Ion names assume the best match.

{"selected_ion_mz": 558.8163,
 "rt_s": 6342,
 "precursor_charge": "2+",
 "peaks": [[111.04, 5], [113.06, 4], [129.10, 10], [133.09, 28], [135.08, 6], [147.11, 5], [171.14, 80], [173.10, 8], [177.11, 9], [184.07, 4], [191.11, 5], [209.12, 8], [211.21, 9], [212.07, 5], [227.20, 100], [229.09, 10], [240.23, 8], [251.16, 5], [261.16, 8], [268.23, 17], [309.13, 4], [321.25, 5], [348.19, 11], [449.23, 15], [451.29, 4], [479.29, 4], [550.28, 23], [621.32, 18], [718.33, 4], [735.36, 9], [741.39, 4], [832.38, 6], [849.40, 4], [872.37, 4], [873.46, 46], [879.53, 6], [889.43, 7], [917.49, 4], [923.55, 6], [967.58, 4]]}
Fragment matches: 129.10 y(1)-H2O, 147.11 y(1), 240.23 a(1), 261.16 y(2), 268.23 b(1), 348.19 y(3), 449.23 y(4), 479.29 b(3)-NH3, 550.28 y(5), 621.32 y(6), 718.33 y(7)-NH3, 735.36 y(7), 832.38 y(8)-NH3, 849.40 y(8)
What it could be:
  [Myristoyl]-GNNATTSNK (85%)
Modified residues: myristoylation on the N-terminus | Molecular formula: C48H85N13O17 | Theoretical neutral mass: 1115.6186 Da | Mass error: -0.5 ppm | Bond coverage: 8 of 8 | Protein's organism: Drosophila melanogaster | Precursor neutral mass: 1115.618 Da

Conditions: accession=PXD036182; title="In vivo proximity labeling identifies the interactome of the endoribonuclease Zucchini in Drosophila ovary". The sample was prepared from Drosophila melanogaster. Experimental condition: material: ovary; genotype: transgenic Zucchini-TurboID; treatment: bait: Zucchini-TurboID; extract: streptavidin-enriched biotinylated peptides. Enzyme used for proteolysis: trypsin. The instrument in this experiment was Orbitrap Eclipse; ions were fragmented by HCD.